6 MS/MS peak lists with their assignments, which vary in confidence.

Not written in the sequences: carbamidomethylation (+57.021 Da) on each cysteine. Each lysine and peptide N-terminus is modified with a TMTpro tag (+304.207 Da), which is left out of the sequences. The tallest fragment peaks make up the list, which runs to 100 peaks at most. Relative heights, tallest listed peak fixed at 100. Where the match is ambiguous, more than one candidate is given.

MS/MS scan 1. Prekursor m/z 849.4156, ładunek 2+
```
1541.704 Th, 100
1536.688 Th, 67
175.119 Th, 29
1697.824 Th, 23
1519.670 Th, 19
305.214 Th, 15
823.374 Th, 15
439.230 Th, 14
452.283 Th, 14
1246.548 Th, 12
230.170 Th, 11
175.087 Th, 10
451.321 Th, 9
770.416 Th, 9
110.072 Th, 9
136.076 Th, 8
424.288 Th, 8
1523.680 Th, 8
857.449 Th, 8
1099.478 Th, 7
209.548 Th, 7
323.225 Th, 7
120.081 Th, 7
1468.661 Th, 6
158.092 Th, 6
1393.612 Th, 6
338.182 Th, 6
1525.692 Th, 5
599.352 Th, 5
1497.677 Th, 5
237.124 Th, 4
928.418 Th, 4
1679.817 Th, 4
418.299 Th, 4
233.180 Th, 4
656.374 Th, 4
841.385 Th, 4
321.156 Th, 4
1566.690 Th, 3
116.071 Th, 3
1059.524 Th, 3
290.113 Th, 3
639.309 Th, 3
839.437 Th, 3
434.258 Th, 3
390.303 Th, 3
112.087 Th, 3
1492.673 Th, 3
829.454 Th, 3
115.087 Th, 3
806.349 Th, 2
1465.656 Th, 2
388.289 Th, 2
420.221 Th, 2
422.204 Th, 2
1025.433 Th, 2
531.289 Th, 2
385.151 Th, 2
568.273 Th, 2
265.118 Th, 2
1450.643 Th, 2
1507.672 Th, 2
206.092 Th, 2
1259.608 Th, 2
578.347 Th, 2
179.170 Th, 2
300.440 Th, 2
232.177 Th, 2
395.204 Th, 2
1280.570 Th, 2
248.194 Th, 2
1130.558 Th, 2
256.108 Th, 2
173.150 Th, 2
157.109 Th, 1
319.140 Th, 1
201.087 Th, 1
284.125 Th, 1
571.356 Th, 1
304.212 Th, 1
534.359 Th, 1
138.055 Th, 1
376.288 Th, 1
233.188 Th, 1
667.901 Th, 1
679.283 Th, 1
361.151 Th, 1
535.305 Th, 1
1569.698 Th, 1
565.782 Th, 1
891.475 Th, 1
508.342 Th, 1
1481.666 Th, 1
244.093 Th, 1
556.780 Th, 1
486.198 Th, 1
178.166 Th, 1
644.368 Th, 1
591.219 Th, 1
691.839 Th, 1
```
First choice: FFGNSW(+15.99)AETYR
Match confidence: fairly confident
Other candidates: none close
Backbone bonds with an ion: 10 of 10
From protein: Aflatoxin B1 aldehyde reductase member 2 (AKR7A2, O43488)
Observed mass: 1696.817 Da
Assignments: 175.119 [y(1)], 338.182 [y(2)], 439.230 [y(3)], 568.273 [y(4)], 639.309 [y(5)], 841.385 [y(6)], 928.418 [y(7)], 1099.478 [y(9)], 1246.548 [y(10)], 452.283 [b(1)], 599.352 [b(2)], 656.374 [b(3)], 770.416 [b(4)], 857.449 [b(5)], 1059.524 [b(6)], 1130.558 [b(7)], 1259.608 [b(8)], 157.109 [y(1)-H2O], 158.092 [y(1)-NH3], 321.156 [y(2)-NH3], 422.204 [y(3)-NH3], 823.374 [y(6)-H2O], 1025.433 [y(8)-NH3], 839.437 [b(5)-H2O], 424.288 [a(1)], 571.356 [a(2)], 829.454 [a(5)], 1697.824 [precursor], 319.140 [internal-FGN], 361.151 [internal-SW(+15.99)A], 112.087 [Imm-R-NH3], 120.081 [Imm-F], 136.076 [Imm-Y], 305.214 [intact tag]

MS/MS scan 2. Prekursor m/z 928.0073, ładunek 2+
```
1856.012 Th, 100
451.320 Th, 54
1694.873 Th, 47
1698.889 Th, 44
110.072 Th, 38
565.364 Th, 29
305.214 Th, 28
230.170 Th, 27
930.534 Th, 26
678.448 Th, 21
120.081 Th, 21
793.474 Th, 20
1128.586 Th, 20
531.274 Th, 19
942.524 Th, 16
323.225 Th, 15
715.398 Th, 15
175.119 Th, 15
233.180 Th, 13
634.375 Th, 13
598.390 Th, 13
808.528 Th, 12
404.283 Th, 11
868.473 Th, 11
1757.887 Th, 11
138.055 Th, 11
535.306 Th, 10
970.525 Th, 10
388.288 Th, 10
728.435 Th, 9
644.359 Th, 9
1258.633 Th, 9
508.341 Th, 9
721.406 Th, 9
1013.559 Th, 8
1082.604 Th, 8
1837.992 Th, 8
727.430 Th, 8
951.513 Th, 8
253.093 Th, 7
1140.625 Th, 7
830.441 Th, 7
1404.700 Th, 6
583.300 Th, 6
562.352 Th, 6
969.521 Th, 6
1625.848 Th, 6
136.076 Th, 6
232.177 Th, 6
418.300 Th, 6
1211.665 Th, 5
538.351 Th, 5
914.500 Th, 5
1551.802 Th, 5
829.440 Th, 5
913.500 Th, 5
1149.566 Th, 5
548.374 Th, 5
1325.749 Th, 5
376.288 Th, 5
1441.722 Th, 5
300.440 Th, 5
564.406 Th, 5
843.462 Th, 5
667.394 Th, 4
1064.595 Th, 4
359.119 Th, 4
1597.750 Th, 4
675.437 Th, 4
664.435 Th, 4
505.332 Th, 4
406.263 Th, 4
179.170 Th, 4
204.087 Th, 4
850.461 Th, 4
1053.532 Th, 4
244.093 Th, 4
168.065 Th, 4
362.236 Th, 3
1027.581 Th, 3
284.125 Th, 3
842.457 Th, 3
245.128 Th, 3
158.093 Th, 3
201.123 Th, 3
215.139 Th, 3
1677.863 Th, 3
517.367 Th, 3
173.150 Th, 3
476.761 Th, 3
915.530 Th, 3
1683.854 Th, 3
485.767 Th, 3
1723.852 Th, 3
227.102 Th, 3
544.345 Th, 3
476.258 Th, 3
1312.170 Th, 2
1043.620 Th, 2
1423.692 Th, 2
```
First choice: ED(-18.01)IANLADEFK
Match confidence: tentative
Other candidates: E(-18.01)DIANLADEFK (tentative)
From protein: Aconitate hydratase, mitochondrial (ACO2, Q99798)
Observed mass: 1854.000 Da
Assignments for the first candidate: 451.320 [y(1)], 598.390 [y(2)], 727.430 [y(3)], 842.457 [y(4)], 913.500 [y(5)], 1140.625 [y(7)], 1211.665 [y(8)], 531.274 [b(2)], 644.359 [b(3)], 715.398 [b(4)], 829.440 [b(5)], 942.524 [b(6)], 1013.559 [b(7)], 1128.586 [b(8)], 1404.700 [b(10)], 406.263 [a(1)], 120.081 [Imm-F], 305.214 [intact tag], 914.500 [y(5) iso1]

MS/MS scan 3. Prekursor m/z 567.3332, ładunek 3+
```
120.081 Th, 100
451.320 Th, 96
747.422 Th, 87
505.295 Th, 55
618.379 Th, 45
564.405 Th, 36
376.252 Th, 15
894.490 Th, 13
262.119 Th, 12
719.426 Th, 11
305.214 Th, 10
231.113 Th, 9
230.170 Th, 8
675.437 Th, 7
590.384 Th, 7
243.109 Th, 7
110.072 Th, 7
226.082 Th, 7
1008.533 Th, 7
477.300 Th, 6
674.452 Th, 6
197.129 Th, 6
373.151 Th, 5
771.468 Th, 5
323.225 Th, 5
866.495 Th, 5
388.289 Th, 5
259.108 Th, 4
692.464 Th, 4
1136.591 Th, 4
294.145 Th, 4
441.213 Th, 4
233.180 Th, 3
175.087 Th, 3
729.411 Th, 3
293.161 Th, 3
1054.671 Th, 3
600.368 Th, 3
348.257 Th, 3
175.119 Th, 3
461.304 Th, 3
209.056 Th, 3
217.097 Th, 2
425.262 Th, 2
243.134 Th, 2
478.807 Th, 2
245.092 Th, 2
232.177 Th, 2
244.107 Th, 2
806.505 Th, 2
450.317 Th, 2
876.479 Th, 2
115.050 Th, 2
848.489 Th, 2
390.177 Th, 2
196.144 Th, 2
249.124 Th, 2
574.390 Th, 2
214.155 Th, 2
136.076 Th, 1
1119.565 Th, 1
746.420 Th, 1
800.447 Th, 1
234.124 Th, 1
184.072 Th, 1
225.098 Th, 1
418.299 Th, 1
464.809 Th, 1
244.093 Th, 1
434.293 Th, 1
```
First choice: AQ(+0.98)LEFNQIK
Match confidence: confident
Other candidates: none close
Backbone bonds with an ion: 8 of 8
Observed mass: 1698.978 Da
Assignments: 451.320 [y(1)], 564.405 [y(2)], 692.464 [y(3)], 806.505 [y(4)], 376.252 [b(1)], 505.295 [b(2)], 618.379 [b(3)], 747.422 [b(4)], 894.490 [b(5)], 1008.533 [b(6)], 1136.591 [b(7)], 434.293 [y(1)-NH3], 674.452 [y(3)-H2O], 675.437 [y(3)-NH3], 600.368 [b(3)-H2O], 729.411 [b(4)-H2O], 876.479 [b(5)-H2O], 1119.565 [b(7)-NH3], 348.257 [a(1)], 590.384 [a(3)], 719.426 [a(4)], 866.495 [a(5)], 234.124 [internal-FN-CO], 243.109 [internal-NQ], 243.134 [internal-Q(+0.98)L], 262.119 [internal-FN], 390.177 [internal-FNQ], 120.081 [Imm-F], 305.214 [intact tag]

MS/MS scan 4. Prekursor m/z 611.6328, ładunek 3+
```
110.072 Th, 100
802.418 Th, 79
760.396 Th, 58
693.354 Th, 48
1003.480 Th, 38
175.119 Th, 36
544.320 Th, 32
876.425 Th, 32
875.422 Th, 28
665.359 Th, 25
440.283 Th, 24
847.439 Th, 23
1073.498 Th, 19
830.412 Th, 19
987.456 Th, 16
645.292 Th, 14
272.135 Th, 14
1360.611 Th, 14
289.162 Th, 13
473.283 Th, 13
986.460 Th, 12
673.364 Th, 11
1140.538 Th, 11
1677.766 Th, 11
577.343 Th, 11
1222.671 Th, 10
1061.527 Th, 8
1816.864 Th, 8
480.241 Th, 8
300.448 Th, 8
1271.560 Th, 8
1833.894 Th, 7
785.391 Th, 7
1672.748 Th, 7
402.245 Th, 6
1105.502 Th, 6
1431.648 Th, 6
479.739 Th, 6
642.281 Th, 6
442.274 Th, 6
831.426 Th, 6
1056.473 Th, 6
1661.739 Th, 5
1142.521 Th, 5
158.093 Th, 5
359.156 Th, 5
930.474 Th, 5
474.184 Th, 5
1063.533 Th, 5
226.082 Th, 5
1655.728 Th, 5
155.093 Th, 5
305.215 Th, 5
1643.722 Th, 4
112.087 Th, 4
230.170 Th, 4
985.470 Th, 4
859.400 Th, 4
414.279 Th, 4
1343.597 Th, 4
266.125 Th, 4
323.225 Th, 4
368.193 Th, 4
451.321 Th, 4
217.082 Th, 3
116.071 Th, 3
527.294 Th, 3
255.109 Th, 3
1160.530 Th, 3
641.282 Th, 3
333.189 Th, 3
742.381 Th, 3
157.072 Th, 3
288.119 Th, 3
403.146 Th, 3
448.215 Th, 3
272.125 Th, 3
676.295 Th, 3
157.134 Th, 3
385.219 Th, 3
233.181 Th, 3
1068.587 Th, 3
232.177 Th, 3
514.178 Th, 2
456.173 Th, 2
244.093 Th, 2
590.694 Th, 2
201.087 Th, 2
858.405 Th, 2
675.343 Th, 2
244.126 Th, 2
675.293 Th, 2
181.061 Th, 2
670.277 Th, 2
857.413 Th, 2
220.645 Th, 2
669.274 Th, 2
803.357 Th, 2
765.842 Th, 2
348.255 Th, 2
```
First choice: QN(-17.03)YHQDSEAAINR
Match confidence: tentative
Other candidates: Q(-17.03)NYHQDSEAAINR (doubtful)
Observed mass: 1831.877 Da
Assignments for the first candidate: 175.119 [y(1)], 289.162 [y(2)], 402.245 [y(3)], 473.283 [y(4)], 544.320 [y(5)], 673.364 [y(6)], 760.396 [y(7)], 875.422 [y(8)], 1003.480 [y(9)], 1140.538 [y(10)], 693.354 [b(3)], 830.412 [b(4)], 479.739 [b(5)^2], 1073.498 [b(6)], 1160.530 [b(7)], 645.292 [b(8)^2], 1360.611 [b(9)], 1431.648 [b(10)], 158.093 [y(1)-NH3], 272.135 [y(2)-NH3], 385.219 [y(3)-NH3], 527.294 [y(5)-NH3], 742.381 [y(7)-H2O], 857.413 [y(8)-H2O], 985.470 [y(9)-H2O], 986.460 [y(9)-NH3], 675.343 [b(3)-H2O], 1056.473 [b(6)-NH3], 1142.521 [b(7)-H2O], 1271.560 [b(8)-H2O], 665.359 [a(3)], 802.418 [a(4)], 201.087 [internal-EA], 217.082 [internal-SE], 244.093 [internal-QD], 266.125 [internal-HQ], 272.125 [internal-EAA], 288.119 [internal-SEA], 359.156 [internal-SEAA], 403.146 [internal-DSEA], 110.072 [Imm-H], 112.087 [Imm-R-NH3], 305.215 [intact tag]

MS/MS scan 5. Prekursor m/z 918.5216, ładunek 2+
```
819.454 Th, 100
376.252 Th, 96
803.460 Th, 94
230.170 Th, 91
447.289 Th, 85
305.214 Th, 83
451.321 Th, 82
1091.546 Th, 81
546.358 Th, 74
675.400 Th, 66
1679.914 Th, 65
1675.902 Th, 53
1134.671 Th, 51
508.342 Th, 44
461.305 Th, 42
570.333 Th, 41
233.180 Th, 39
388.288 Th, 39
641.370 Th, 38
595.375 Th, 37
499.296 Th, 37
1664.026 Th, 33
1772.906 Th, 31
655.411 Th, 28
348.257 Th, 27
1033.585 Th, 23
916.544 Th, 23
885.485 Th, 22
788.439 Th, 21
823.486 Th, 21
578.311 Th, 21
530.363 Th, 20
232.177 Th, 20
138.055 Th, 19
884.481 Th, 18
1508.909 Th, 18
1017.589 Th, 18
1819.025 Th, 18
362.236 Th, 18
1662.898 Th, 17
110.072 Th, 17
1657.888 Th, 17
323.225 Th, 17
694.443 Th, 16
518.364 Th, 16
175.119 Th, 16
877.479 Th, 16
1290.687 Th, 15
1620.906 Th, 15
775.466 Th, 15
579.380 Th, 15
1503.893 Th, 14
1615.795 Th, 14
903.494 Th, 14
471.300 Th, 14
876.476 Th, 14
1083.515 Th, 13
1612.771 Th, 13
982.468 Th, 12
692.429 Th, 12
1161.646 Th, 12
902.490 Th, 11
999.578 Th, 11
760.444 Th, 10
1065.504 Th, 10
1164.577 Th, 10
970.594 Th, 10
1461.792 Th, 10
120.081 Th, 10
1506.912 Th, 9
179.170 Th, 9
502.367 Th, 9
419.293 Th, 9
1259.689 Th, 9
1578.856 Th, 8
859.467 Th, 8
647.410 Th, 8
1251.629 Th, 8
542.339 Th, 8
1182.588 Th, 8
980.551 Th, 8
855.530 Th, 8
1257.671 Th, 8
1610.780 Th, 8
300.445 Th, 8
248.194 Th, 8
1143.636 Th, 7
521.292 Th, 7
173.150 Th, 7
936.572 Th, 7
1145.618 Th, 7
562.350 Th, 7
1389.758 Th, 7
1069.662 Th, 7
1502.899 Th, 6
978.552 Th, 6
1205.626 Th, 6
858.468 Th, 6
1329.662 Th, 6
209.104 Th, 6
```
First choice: AAVEQLTE(-18.01)EQK
Match confidence: tentative
Other candidates: AAVEQLTEE(-18.01)QK (tentative)
From protein: Troponin C, slow skeletal and cardiac muscles (TNNC1, P63316)
Observed mass: 1835.029 Da
Assignments for the first candidate: 451.321 [y(1)], 579.380 [y(2)], 819.454 [y(4)], 1033.585 [y(6)], 1161.646 [y(7)], 1290.687 [y(8)], 1389.758 [y(9)], 376.252 [b(1)], 447.289 [b(2)], 546.358 [b(3)], 675.400 [b(4)], 803.460 [b(5)], 916.544 [b(6)], 1017.589 [b(7)], 1257.671 [b(9)], 562.350 [y(2)-NH3], 902.490 [y(5)-H2O], 1143.636 [y(7)-H2O], 999.578 [b(7)-H2O], 348.257 [a(1)], 419.293 [a(2)], 518.364 [a(3)], 647.410 [a(4)], 775.466 [a(5)], 305.214 [intact tag]

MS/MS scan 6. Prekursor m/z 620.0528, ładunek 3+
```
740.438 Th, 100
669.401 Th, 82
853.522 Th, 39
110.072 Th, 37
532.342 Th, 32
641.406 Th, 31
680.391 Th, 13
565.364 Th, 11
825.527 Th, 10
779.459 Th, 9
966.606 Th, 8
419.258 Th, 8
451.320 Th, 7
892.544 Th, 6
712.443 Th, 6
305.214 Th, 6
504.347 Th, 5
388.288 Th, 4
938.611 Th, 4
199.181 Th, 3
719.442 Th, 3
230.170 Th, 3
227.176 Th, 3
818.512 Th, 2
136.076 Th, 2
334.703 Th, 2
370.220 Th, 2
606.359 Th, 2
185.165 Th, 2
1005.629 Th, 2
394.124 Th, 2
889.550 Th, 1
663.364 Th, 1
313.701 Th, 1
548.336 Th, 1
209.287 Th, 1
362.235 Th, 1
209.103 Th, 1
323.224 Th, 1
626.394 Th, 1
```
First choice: NLHALILVN(+0.98)NK
Match confidence: confident
Other candidates: none close
Backbone bonds with an ion: 10 of 10
From protein: Decorin (DCN, P07585)
Observed mass: 1857.137 Da
Assignments: 451.320 [y(1)], 565.364 [y(2)], 680.391 [y(3)], 779.459 [y(4)], 892.544 [y(5)], 1005.629 [y(6)], 419.258 [b(1)], 532.342 [b(2)], 669.401 [b(3)], 740.438 [b(4)], 853.522 [b(5)], 966.606 [b(6)], 548.336 [y(2)-NH3], 663.364 [y(3)-NH3], 504.347 [a(2)], 641.406 [a(3)], 712.443 [a(4)], 825.527 [a(5)], 938.611 [a(6)], 199.181 [internal-LI-CO], 209.103 [internal-HA], 227.176 [internal-LI], 110.072 [Imm-H], 305.214 [intact tag]

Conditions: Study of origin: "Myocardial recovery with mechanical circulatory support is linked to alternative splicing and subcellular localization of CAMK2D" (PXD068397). Sample species: Homo sapiens. Digestion: trypsin. Data acquired on Q Exactive HF-X. Fragment peaks have been charge-reduced to 1+ wherever their charge could be determined.